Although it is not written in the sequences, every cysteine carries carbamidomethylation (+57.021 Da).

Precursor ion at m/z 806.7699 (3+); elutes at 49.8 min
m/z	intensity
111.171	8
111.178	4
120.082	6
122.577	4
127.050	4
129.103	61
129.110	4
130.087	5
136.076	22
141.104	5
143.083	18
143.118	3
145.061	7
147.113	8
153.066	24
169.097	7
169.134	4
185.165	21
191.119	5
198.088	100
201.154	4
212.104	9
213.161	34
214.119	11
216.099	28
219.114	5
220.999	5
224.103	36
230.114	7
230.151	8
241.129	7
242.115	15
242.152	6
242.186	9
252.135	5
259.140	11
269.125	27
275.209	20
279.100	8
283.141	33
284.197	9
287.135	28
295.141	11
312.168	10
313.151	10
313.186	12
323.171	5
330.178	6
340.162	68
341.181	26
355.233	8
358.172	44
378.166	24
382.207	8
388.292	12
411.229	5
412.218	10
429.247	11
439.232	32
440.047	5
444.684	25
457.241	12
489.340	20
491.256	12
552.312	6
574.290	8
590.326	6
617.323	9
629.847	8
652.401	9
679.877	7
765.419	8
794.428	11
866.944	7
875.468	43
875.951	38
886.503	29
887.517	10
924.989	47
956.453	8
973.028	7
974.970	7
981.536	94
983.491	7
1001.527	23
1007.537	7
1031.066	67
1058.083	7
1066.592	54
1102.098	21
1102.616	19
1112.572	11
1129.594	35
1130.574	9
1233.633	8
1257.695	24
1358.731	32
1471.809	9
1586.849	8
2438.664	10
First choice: GSAAAVIVYDITKQDSFYTLKK - almost certain, 99%
Modifications: none | Formula: C111H176N26O34 | Precursor mass error: +1.5 ppm | Explained intensity: 72% | Bond coverage: 19 of 21 | Protein: Ras-related protein Rab-31 (RAB31, Q13636) | Location: 78-99 | Taxon: Homo sapiens | Neutral mass: 2417.288 Da | Order not fixed by the main ion series: G1-S2, S16-F17
Interpreted peaks:
  147.11 y(1) +K
  275.21 y(2) +K
  388.29 y(3) +L
  489.34 y(4) +T
  652.40 y(5) +Y
  886.50 y(7) +SF
  1001.53 y(8) +D
  1129.59 y(9) +Q
  1257.70 y(10) +K
  1358.73 y(11) +T
  679.88 y(11)^2+
  1471.81 y(12) +I
  1586.85 y(13) +D
  875.47 y(14)^2+ +Y
  924.99 y(15)^2+ +V
  981.54 y(16)^2+ +I
  1031.07 y(17)^2+ +V
  1066.59 y(18)^2+ +A
  1102.10 y(19)^2+ +A
  145.06 b(2) +GS
  216.10 b(3) +A
  287.14 b(4) +A
  358.17 b(5) +A
  457.24 b(6) +V
  129.10 y(1)-H2O
  130.09 y(1)-NH3
  1112.57 y(9)-NH3
  866.94 y(14)-NH3^2+
  973.03 y(16)-NH3^2+
  1058.08 y(18)-NH3^2+
  127.05 b(2)-H2O
  198.09 b(3)-H2O
  269.13 b(4)-H2O
  340.16 b(5)-H2O
  439.23 b(6)-H2O
  552.31 b(7)-H2O
  259.14 a(4)
  330.18 a(5)
  429.25 a(6)
  143.08 internal AA
  185.17 internal VI-CO
  212.10 internal SAA-H2O
  213.16 internal VI
  214.12 internal AAA
  230.11 internal SAA
  230.15 internal TK
  242.15 internal AAV
  242.19 internal LK
  279.10 internal YD
  284.20 internal AVI
  313.19 internal AAAV
  355.23 internal AAVI
  378.17 internal VYD
  120.08 F immonium
  136.08 Y immonium

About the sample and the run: The sample comes from Homo sapiens. The sample was digested using trypsin. For these spectra the fragmentation method was HCD.